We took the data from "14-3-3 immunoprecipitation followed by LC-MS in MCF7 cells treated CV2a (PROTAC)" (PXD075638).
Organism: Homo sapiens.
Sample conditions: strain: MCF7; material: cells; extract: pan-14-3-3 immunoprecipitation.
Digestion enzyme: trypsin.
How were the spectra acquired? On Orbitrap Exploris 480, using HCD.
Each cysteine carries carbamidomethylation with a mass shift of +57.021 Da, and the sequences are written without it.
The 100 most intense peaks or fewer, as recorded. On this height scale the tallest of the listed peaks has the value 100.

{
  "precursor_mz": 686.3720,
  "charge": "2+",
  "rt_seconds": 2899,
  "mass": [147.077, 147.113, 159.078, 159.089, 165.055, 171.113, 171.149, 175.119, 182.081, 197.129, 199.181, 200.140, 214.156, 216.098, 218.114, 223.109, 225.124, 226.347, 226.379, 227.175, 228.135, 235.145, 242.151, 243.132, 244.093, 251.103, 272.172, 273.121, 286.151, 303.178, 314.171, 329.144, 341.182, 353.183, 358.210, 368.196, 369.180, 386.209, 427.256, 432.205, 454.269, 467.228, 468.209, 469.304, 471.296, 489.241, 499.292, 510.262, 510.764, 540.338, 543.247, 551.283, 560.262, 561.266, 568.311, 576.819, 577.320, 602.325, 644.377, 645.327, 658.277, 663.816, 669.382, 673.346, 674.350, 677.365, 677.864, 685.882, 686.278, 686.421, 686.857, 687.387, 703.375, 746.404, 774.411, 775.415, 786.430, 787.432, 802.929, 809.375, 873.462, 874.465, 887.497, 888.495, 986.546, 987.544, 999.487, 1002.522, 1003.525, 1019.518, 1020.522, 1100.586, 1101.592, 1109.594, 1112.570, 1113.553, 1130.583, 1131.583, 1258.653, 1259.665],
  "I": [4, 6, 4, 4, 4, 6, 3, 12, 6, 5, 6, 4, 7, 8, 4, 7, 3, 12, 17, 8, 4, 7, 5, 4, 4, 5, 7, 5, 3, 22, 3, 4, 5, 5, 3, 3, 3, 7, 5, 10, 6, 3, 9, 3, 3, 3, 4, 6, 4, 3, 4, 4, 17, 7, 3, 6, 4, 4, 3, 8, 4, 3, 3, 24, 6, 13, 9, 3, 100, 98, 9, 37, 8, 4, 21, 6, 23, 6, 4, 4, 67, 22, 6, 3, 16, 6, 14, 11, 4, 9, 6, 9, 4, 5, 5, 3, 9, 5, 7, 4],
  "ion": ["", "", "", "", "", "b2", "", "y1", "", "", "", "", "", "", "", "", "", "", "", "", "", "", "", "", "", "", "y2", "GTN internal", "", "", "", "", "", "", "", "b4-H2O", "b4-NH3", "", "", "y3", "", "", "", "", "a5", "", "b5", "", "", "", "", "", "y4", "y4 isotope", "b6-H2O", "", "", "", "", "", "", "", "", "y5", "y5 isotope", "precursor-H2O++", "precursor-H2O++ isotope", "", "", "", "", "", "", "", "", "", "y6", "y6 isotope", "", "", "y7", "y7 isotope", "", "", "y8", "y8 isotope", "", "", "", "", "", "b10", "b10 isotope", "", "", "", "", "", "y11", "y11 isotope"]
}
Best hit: IGTNLSLIQCPR (99%)
PTMs: only the fixed ones | Formula: C58H102N18O18S | Calculated mass: 1370.7340 Da | Share of listed intensity explained: 31% | Cleavages seen: 10 of 11 | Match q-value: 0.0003 | Measured neutral mass: 1370.729 Da